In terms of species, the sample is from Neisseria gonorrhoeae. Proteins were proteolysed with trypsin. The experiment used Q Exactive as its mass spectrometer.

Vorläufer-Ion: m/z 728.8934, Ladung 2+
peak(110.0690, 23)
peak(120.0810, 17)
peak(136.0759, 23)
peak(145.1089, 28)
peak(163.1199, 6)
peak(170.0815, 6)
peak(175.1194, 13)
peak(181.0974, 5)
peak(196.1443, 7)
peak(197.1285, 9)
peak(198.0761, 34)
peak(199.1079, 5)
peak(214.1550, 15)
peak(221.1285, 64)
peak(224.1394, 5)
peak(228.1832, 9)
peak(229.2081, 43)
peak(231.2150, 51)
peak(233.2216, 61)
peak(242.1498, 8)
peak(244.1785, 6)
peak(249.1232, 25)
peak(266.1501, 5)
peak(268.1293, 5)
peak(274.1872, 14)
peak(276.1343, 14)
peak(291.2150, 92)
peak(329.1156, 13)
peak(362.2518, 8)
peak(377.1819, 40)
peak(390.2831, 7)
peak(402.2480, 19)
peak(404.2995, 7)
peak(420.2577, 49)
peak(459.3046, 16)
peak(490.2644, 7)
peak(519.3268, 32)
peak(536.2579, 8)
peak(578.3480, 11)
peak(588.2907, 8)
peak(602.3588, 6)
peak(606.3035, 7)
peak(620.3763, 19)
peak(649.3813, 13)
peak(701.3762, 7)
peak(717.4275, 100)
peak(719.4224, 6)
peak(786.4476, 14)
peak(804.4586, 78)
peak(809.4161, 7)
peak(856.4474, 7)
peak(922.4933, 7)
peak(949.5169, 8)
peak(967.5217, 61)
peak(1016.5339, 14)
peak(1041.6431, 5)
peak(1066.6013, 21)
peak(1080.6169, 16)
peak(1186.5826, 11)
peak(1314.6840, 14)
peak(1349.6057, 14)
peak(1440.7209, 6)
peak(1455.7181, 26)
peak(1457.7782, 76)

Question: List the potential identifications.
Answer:
- TFQLYSPTVEK[iTRAQ4plex] - almost certain, 99%

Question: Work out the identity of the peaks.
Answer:
Imm-F	120.0810
Imm-Y	136.0759
tag ion	145.1089
int. PT-18	181.0974
int. PT	199.1079
int. QL-28	214.1550
a2	221.1285
int. QL	242.1498
b2	249.1232
y1-17	274.1872
int. FQ	276.1343
y1	291.2150
b3	377.1819
y2-18	402.2480
y2	420.2577
b4	490.2644
y3	519.3268
y4-18	602.3588
y4	620.3763
y5	717.4275
y6-18	786.4476
y6	804.4586
y7-18	949.5169
y7	967.5217